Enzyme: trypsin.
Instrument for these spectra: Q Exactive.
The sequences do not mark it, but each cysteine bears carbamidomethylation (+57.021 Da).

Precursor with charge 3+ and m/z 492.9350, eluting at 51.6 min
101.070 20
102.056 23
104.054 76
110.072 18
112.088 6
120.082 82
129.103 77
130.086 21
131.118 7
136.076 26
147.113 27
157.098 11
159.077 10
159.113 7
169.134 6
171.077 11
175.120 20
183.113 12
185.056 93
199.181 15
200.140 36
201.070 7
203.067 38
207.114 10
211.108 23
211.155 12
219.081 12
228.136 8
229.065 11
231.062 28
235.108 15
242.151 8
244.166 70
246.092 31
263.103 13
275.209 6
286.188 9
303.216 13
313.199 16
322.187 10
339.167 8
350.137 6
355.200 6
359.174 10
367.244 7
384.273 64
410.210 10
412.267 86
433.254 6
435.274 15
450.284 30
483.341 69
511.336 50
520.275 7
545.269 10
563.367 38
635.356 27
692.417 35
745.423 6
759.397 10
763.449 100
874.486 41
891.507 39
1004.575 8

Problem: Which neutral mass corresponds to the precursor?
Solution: Multiplying (m/z − 1.00728) by 3 gives a neutral mass of 1475.783 Da.

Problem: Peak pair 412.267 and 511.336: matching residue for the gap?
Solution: Difference 99.069, in line with valine (V) (residue mass 99.068).

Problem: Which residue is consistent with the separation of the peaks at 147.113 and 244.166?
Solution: With a residue mass of 97.053, proline (P) matches the gap of 97.053.

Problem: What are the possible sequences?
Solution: RVGVVPSFDFEPK
Conf.: 99%

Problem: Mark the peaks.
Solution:
b(4): 412.27
F immonium: 120.08
y(1)-18: 129.10
y(2): 244.17
a(5): 483.34
a(4): 384.27
b(5): 511.34
y(1): 147.11
E immonium: 102.06
y(1)-17: 130.09
b(3): 313.20
y(4): 520.28
R-17 immonium: 112.09
y(3)-18: 355.20
internal-SFD: 350.14
Probably mixed in: DDMNLQAELFRK [z=3] - b(2) 231.06, y(2) 303.22, y(3) 450.28, y(4) 563.37, y(6) 763.45, y(7) 891.51